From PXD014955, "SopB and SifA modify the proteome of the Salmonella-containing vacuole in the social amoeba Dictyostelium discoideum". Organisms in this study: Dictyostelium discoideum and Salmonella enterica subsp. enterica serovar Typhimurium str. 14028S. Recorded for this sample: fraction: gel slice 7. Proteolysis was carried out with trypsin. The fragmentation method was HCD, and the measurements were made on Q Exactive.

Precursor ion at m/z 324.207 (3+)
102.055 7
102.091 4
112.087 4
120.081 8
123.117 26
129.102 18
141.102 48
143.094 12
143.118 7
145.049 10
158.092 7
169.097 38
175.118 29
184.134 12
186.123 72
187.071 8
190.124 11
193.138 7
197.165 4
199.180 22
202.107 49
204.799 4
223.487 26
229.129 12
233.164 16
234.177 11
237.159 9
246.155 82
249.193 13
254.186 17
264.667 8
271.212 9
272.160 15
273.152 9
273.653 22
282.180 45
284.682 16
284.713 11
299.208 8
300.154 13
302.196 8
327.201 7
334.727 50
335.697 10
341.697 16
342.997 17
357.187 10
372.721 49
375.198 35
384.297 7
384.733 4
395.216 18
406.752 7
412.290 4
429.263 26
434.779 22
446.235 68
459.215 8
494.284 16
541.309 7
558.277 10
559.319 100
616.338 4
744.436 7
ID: LLK[+57.0215]IAEAR
Conf.: fairly high
Competing matches: -
Modifications: carbamidomethylation on K3 | Monoisotopic mass: 969.5971 Da | Share of listed intensity explained: 39% | Bond coverage: 7 of 7 | Source protein: Large ribosomal subunit protein eL8 (rpl7a, Q54ZD1) | Position in protein: 129-136 | Order taken from the database: none
Matched peaks: {"102.06": "E immonium", "112.09": "R-NH3 immonium", "158.09": "y1-NH3", "175.12": "y1", "199.18": "a2", "229.13": "y2-NH3", "246.16": "y2", "254.19": "b4-H2O²⁺", "357.19": "y3-H2O", "372.72": "y6²⁺", "375.20": "y3", "384.30": "a3", "412.29": "b3", "429.26": "y7²⁺", "446.24": "y4", "541.31": "y5-H2O", "559.32": "y5", "744.44": "y6"}